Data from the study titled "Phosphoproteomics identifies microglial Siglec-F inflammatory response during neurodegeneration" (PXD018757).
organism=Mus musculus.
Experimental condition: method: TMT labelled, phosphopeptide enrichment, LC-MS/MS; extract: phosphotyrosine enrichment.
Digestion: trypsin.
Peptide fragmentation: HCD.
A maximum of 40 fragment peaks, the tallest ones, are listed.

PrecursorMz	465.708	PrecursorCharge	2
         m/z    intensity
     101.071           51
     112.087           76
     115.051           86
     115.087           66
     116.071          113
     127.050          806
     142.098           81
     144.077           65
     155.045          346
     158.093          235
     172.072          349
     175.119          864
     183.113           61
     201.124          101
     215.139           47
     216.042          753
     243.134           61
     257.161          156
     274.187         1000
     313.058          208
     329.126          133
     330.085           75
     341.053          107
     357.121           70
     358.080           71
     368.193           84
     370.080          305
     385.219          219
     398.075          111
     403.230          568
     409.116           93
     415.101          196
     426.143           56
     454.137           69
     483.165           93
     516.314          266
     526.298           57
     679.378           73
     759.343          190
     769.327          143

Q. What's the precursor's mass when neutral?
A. 929.401 Da, where the mass equals 2 times (m/z − 1.00728).

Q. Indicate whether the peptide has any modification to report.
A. Yes. Present: phosphorylation on Y3.

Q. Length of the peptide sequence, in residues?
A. It has 7 residues.

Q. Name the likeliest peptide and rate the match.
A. GNY[Phospho]IEVR (firm, 99%)

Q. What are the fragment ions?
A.
immonium R-NH3 112.087
a2 144.077
b2-NH3 155.045
y1-NH3 158.093
b2 172.072
y1 175.119
int. IE-CO 215.139
immonium Y(ph) 216.042
int. IE 243.134
y2-NH3 257.161
y2 274.187
int. Y[Phospho]I-CO 329.126
int. NY[Phospho]-CO 330.085
int. Y[Phospho]I 357.121
int. NY[Phospho] 358.080
y3-H2O 385.219
b3-NH3 398.075
y3 403.230
b3 415.101
y4 516.314
y5 759.343

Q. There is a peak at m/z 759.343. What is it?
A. The peak at m/z 759.343 belongs to y5, i.e. the last 5 residues (YIEVR), charge 1+.